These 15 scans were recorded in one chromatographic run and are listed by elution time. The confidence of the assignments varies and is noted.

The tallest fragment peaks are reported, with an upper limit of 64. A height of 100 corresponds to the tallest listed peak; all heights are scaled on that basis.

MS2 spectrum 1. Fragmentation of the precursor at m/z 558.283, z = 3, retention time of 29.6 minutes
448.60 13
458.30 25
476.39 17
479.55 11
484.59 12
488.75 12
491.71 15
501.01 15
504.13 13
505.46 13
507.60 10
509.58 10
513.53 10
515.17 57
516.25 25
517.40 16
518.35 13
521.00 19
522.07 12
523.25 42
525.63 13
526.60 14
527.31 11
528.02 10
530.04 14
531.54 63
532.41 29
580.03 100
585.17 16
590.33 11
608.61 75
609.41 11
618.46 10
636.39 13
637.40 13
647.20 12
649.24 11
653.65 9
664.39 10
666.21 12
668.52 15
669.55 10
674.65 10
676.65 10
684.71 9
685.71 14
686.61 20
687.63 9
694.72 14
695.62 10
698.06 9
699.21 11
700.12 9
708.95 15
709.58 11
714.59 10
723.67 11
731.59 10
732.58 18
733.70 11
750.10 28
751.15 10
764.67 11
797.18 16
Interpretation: no confident match

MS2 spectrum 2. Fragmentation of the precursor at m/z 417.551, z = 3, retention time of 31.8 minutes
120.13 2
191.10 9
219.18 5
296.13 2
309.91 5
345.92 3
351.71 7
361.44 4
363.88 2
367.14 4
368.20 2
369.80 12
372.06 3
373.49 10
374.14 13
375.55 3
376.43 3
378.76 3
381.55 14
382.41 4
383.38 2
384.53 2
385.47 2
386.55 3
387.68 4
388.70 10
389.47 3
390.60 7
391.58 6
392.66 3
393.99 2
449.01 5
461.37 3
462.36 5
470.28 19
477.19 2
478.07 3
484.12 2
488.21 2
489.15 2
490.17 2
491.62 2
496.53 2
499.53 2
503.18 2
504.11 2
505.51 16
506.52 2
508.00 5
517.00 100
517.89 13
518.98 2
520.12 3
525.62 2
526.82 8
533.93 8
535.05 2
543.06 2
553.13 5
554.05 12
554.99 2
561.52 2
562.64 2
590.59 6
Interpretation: unknown

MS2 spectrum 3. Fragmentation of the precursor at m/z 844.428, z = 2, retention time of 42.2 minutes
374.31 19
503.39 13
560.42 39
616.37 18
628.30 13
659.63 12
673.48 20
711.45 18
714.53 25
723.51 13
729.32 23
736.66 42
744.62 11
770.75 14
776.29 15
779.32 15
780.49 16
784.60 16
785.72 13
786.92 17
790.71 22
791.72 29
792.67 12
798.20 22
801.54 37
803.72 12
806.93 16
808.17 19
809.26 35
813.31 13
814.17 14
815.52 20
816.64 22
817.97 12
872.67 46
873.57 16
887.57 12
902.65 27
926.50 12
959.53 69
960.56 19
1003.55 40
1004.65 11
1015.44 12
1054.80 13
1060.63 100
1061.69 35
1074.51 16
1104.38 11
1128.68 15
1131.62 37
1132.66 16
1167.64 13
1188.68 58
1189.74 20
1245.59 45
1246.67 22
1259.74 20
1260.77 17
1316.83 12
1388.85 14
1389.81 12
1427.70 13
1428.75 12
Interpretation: LEEAGGATSAQIE[Carbamidomethyl]LNK
Assignment confidence: very likely, 90%
Modified residues: carbamidomethylation on E13; Calculated monoisotopic mass: 1686.8424 Da; Backbone bonds with an ion: 13 of 15
Annotated peaks: [(1060.63, "y9+"), (959.53, "y8+"), (1188.68, "y11+"), (872.67, "y7+"), (1245.59, "y12+"), (560.42, "y4+"), (801.54, "y6+"), (1131.62, "y10+"), (1061.69, "y9+ 13C"), (729.32, "b8+"), (1246.67, "y12+ 13C"), (1189.74, "y11+ 13C"), (673.48, "y5+"), (374.31, "y3+"), (960.56, "y8+ 13C"), (711.45, "b8-H2O+"), (1132.66, "y10+ 13C"), (873.57, "y7+ 13C"), (1128.68, "b12+"), (1427.70, "b14+"), (628.30, "b7+"), (723.51, "y14++"), (1015.44, "b11+"), (887.57, "b10+"), (1316.83, "y13+")]

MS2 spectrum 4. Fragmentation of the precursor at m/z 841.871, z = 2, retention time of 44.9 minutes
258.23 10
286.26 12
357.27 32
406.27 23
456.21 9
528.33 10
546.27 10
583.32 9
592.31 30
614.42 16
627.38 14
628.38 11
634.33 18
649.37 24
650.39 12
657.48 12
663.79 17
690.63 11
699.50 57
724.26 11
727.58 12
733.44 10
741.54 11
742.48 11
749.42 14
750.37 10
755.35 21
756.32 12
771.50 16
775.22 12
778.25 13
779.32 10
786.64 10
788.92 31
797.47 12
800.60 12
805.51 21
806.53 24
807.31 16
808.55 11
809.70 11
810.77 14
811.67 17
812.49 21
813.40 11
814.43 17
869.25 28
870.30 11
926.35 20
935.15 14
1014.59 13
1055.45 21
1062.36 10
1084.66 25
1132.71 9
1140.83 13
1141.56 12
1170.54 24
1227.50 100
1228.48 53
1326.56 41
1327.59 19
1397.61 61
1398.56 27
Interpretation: WVAVGDE[Carbamidomethyl]NYGEGSSR
Assignment confidence: likely, 65%
Not ruled out: WVAVGDENYGE[Carbamidomethyl]GSSR, long shot, 10%
The peaks do not settle the modification site.
Annotated peaks for the leading candidate: [(1227.50, "y11+"), (1397.61, "y13+"), (699.50, "y13++"), (1228.48, "y11+ 13C"), (1326.56, "y12+"), (357.27, "b3+"), (592.31, "y6+"), (869.25, "y8+"), (1398.56, "y13+ 13C"), (1170.54, "y10+"), (406.27, "y4+"), (755.35, "y7+"), (1055.45, "y9+"), (1327.59, "y12+ 13C"), (814.43, "b7+"), (663.79, "y12++"), (614.42, "y11++"), (286.26, "b2+"), (756.32, "y7+ 13C"), (870.30, "y8+ 13C"), (258.23, "a2+"), (528.33, "y9++"), (456.21, "b4+")]

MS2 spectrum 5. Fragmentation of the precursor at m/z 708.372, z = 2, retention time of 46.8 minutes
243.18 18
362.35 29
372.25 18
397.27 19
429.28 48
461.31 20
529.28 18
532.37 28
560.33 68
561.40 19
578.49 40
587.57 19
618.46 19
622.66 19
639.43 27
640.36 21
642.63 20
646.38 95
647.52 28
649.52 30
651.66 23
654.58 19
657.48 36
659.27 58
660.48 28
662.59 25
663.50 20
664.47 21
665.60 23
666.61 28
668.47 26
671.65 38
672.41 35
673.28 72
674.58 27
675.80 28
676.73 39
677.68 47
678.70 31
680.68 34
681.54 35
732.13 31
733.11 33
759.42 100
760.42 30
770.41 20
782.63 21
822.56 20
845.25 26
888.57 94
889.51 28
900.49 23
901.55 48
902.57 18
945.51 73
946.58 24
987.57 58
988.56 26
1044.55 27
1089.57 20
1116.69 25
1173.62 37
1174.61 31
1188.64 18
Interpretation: LEE[Carbamidomethyl]VELNAVAGSK
Assignment confidence: toss-up, 40%
Not ruled out: LEEVE[Carbamidomethyl]LNAVAGSK, long shot, 30%
The peaks do not settle the modification site.
Annotated peaks for the leading candidate: [(759.42, "y8+"), (646.38, "y7+"), (888.57, "y9+"), (987.57, "y10+"), (429.28, "b3+"), (1173.62, "y11+"), (657.48, "b5+"), (1174.61, "y11+ 13C"), (760.42, "y8+ 13C"), (362.35, "y4+"), (532.37, "y6+"), (647.52, "y7+ 13C"), (889.51, "y9+ 13C"), (988.56, "y10+ 13C"), (770.41, "b6+"), (461.31, "y5+"), (587.57, "y11++"), (243.18, "b2+")]

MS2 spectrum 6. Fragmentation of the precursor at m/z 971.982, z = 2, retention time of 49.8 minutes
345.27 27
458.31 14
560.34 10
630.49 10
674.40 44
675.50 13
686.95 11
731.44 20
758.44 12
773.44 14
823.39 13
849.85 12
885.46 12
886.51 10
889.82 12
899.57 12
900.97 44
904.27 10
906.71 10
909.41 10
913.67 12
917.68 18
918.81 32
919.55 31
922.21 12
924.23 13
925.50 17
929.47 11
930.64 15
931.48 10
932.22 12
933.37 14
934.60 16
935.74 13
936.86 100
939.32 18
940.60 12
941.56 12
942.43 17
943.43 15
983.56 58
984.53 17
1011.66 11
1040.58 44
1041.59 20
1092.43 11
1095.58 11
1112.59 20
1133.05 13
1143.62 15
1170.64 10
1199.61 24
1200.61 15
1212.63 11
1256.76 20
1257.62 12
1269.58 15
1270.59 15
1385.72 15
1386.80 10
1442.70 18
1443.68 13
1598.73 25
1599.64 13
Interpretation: AVNSEGE[Carbamidomethyl]SEPLVTDIPTK
Assignment confidence: toss-up, 50%
Not ruled out: AVNSE[Carbamidomethyl]GESEPLVTDIPTK, long shot, 10%; [Carbamidomethyl]-AVNSEGESEPLVTDIPTK, long shot, 5%
The peaks do not settle the modification site.
Annotated peaks for the leading candidate: [(936.86, "y17++"), (983.56, "y9+"), (674.40, "y6+"), (345.27, "y3+"), (1598.73, "b15+"), (1199.61, "y11+"), (1112.59, "y10+"), (1442.70, "y13+"), (984.53, "y9+ 13C"), (942.43, "b9-H2O+"), (1200.61, "y11+ 13C"), (1385.72, "y12+"), (1269.58, "b12+"), (1270.59, "b12+ 13C"), (773.44, "y7+"), (458.31, "y4+"), (1599.64, "b15+ 13C"), (1443.68, "y13+ 13C"), (675.50, "y6+ 13C"), (1095.58, "y10-NH3+"), (1170.64, "b11+"), (1386.80, "y12+ 13C"), (886.51, "y8+")]

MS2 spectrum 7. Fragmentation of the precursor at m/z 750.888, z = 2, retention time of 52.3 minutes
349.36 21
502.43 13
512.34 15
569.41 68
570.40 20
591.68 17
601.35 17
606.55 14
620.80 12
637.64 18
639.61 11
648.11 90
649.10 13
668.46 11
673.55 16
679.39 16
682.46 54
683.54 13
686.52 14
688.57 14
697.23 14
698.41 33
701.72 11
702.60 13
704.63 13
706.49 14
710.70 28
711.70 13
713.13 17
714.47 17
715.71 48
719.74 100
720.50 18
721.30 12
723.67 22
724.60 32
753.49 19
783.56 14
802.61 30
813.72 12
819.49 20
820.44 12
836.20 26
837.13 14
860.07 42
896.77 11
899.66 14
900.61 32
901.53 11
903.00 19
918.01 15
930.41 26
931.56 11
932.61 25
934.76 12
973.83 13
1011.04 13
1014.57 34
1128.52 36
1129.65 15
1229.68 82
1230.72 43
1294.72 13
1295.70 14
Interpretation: [Carbamidomethyl]-LTTNNFALGYTTK
Assignment confidence: likely, 65%
Annotated peaks: [(1229.68, "y11+"), (569.41, "y5+"), (682.46, "y6+"), (1230.72, "y11+ 13C"), (1128.52, "y10+"), (1014.57, "y9+"), (900.61, "y8+"), (932.61, "b8+"), (349.36, "y3+"), (819.49, "b7+"), (570.40, "y5+ 13C"), (753.49, "y7+"), (601.35, "b5+"), (1129.65, "y10+ 13C"), (512.34, "y4+"), (683.54, "y6+ 13C"), (820.44, "b7+ 13C"), (901.53, "y8+ 13C")]

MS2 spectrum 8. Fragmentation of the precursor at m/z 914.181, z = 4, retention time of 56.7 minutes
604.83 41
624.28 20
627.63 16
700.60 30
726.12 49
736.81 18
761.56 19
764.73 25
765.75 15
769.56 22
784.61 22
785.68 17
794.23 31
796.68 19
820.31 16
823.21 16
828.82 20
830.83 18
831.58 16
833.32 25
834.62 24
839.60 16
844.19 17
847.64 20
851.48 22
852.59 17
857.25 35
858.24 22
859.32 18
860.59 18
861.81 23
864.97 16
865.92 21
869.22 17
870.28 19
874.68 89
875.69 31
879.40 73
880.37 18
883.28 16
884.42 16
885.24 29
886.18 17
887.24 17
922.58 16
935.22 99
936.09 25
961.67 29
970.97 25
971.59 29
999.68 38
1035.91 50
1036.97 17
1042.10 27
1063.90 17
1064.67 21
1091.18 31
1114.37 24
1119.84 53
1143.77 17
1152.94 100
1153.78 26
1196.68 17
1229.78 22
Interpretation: VVVSFNVNHTVDSEEEPEINPNAD[Carbamidomethyl]KPDLGEM[Oxidation]R
Assignment confidence: long shot, 25%
Not ruled out: VVVSFNVNHTVDSEEEPE[Carbamidomethyl]INPNADKPDLGEM[Oxidation]R, long shot, 5%
The peaks do not settle the modification site.
Annotated peaks for the leading candidate: [(1152.94, "y30+++"), (935.22, "y16++"), (1119.84, "y29+++ or b20++"), (999.68, "y17++"), (961.67, "y8+"), (833.32, "y7+"), (1229.78, "y21++"), (1196.68, "b11+"), (1063.90, "y18++")]

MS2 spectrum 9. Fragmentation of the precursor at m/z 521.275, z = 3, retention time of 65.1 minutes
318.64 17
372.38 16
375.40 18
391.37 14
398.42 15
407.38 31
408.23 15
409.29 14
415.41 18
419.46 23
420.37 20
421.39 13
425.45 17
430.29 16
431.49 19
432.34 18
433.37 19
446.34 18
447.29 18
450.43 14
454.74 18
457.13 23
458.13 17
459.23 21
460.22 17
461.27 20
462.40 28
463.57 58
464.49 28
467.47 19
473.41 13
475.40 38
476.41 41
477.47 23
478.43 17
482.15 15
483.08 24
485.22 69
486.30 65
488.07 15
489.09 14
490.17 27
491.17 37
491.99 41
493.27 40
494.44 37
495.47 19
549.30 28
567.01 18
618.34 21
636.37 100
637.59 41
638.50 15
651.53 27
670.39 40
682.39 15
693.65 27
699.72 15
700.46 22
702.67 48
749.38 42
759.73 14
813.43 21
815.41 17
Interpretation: SASAIAQALLSESE[Carbamidomethyl]K
Assignment confidence: toss-up, 55%
Not ruled out: SASAIAQALLSE[Carbamidomethyl]SEK, long shot, 15%
The peaks do not settle the modification site.
Annotated peaks for the leading candidate: [(636.37, "y5+"), (702.67, "y13++"), (749.38, "y6+"), (407.38, "b9++"), (549.30, "y4+"), (700.46, "b8+"), (813.43, "b9+"), (467.47, "y8++"), (567.01, "y10++"), (430.29, "b5+")]

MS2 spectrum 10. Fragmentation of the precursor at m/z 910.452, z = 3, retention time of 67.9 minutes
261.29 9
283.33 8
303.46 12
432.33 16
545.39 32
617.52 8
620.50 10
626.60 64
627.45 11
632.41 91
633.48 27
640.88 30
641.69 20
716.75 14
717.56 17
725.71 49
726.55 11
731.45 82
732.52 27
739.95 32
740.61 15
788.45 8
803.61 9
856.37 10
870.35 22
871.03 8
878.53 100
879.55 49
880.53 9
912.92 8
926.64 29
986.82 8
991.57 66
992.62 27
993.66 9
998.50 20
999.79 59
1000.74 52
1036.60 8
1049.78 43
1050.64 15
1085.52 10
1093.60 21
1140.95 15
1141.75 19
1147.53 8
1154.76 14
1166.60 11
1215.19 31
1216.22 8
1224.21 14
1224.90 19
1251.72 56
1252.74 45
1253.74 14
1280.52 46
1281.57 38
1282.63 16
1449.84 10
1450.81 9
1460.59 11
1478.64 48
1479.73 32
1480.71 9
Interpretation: none found

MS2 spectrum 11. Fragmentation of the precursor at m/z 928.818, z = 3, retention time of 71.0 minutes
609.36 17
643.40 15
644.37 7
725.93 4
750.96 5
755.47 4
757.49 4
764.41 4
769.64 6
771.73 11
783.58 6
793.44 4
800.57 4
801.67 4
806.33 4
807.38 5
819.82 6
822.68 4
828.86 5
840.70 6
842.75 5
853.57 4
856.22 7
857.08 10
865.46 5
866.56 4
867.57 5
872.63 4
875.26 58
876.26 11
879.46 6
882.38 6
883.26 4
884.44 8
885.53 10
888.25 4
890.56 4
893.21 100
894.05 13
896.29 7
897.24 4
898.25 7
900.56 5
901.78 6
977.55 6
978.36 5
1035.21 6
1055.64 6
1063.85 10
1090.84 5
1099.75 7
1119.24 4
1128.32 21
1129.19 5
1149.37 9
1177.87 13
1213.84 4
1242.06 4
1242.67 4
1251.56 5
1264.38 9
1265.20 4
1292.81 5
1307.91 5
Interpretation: LSTEVE[Carbamidomethyl]DLQLEVDRANAIANAAEKK
Assignment confidence: long shot, 15%
Not ruled out: LSTEVED[Carbamidomethyl]LQLEVDRANAIANAAEKK, long shot, 10%; LSTEVEDLQLEVDRANAIANAAE[Carbamidomethyl]KK, long shot, 5%
The peaks do not settle the modification site.
Annotated peaks for the leading candidate: [(1128.32, "y20++"), (643.40, "y6-NH3+"), (1177.87, "y21++"), (857.08, "y16++"), (644.37, "y6-NH3+ 13C"), (977.55, "y18++"), (1292.81, "y23++"), (800.57, "y15++")]

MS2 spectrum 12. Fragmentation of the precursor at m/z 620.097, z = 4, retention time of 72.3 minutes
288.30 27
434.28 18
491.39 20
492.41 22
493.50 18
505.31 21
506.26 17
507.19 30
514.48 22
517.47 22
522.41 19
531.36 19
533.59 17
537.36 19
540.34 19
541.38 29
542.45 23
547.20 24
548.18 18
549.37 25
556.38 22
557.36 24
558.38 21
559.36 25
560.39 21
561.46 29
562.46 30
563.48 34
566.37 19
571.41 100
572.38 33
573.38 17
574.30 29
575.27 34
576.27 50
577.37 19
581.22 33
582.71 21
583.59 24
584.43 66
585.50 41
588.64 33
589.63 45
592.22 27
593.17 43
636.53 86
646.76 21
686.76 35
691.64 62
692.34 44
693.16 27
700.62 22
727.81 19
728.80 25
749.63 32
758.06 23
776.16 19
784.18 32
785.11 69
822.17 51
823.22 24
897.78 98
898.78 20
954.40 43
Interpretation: AKEIVPGD[Carbamidomethyl]LVEVSVGDKIPADIR
Assignment confidence: long shot, 35%
Not ruled out: [Carbamidomethyl]-AKEIVPGDLVEVSVGDKIPADIR, long shot, 5%; AKE[Carbamidomethyl]IVPGDLVEVSVGDKIPADIR, long shot, 5%
The peaks do not settle the modification site.
Annotated peaks for the leading candidate: [(571.41, "y5+"), (897.78, "b17++"), (636.53, "b18+++"), (954.40, "b18++"), (572.38, "y5+ 13C"), (749.63, "y14++"), (541.38, "b5+"), (288.30, "y2+"), (540.34, "b10++"), (776.16, "b15++"), (434.28, "b8++")]

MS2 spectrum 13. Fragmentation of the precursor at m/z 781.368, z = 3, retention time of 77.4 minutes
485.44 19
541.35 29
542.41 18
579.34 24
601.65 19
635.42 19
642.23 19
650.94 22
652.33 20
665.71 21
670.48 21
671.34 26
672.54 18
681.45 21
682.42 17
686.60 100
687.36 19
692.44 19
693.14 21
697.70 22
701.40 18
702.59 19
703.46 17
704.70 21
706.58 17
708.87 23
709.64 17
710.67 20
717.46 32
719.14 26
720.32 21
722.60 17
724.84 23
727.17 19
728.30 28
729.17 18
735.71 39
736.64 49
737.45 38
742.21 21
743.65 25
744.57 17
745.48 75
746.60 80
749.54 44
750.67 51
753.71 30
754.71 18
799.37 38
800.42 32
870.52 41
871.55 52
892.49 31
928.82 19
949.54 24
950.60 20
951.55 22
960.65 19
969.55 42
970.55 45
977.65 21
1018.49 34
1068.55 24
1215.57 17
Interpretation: ILEVTDENEDNVVAEFDNFK selected as M+2
Assignment confidence: very likely, 90%
Modified residues: none; Calculated monoisotopic mass: 2339.0805 Da; Backbone bonds with an ion: 6 of 19; Protein: Protein Obscurin (Obsc, A8DYP0); Species: Drosophila melanogaster
Annotated peaks: [(686.60, "b12++"), (969.55, "y8+"), (870.52, "y7+"), (735.71, "b13++"), (799.37, "y6+"), (671.34, "b6+"), (1068.55, "y9+"), (670.48, "y5+"), (652.33, "y5-H2O+"), (485.44, "y8++")]

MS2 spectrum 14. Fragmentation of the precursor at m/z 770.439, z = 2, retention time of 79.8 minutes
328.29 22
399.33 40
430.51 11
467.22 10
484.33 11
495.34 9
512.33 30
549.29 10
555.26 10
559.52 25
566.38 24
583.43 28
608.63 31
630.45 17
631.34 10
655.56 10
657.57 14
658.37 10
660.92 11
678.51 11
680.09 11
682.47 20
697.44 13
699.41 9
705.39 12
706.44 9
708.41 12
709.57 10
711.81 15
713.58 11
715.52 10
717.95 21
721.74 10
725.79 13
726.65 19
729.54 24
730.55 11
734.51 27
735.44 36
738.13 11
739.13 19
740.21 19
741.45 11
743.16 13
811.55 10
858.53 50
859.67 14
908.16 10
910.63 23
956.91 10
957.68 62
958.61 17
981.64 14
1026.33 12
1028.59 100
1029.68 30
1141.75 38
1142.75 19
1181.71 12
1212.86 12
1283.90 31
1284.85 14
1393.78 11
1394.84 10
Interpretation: [Carbamidomethyl]-AQAAIAVEVAEALVK
Assignment confidence: likely, 75%
Annotated peaks: [(1028.59, "y10+"), (957.68, "y9+"), (858.53, "y8+"), (399.33, "b4+"), (1141.75, "y11+"), (1283.90, "y13+"), (512.33, "b5+"), (1029.68, "y10+ 13C"), (583.43, "b6+"), (559.52, "y5+"), (729.54, "y7+"), (566.38, "b6-NH3+"), (910.63, "b9+"), (328.29, "b3+"), (682.47, "b7+"), (1142.75, "y11+ 13C"), (958.61, "y9+ 13C"), (630.45, "y6+"), (859.67, "y8+ 13C"), (981.64, "b10+"), (1284.85, "y13+ 13C"), (1212.86, "y12+"), (1181.71, "b12+"), (730.55, "y7+ 13C"), (484.33, "a5+"), (430.51, "y4+"), (1393.78, "b14+"), (811.55, "b8+"), (495.34, "b5-NH3+")]

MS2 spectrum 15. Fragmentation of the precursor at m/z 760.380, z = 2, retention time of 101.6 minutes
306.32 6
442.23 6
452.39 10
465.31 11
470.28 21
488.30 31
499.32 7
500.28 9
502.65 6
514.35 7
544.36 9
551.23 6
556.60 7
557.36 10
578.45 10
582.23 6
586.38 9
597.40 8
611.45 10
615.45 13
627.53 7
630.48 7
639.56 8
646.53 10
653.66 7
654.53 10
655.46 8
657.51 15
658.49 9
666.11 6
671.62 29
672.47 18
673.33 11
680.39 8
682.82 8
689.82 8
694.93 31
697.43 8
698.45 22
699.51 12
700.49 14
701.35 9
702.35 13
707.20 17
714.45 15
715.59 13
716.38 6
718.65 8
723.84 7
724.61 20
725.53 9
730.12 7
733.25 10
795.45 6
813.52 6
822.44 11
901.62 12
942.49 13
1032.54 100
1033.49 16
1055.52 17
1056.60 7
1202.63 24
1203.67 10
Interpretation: ASSLEPLDELFE[Carbamidomethyl]L
Assignment confidence: likely, 75%
Annotated peaks: [(1032.54, "y8+"), (488.30, "b5+"), (1202.63, "b11+"), (698.45, "b7+"), (470.28, "b5-H2O+"), (1055.52, "b10+"), (1033.49, "y8+ 13C"), (942.49, "b9+"), (699.51, "b7+ 13C"), (822.44, "y6+"), (465.31, "y3+"), (557.36, "a6+"), (578.45, "y4+"), (1203.67, "b11+ 13C"), (680.39, "b7-H2O+"), (1056.60, "b10+ 13C"), (813.52, "b8+"), (795.45, "b8-H2O+")]

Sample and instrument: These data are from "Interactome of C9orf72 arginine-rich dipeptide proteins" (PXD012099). Sampled organism(s): Drosophila melanogaster. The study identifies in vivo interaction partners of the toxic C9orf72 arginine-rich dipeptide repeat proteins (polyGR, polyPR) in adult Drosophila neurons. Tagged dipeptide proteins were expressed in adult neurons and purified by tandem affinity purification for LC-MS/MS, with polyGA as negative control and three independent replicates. Proteolysis was carried out with trypsin. For these measurements the instrument was LTQ Orbitrap Velos and fragmentation was done by CID. MS2 resolution: low (0.5 m/z tolerance).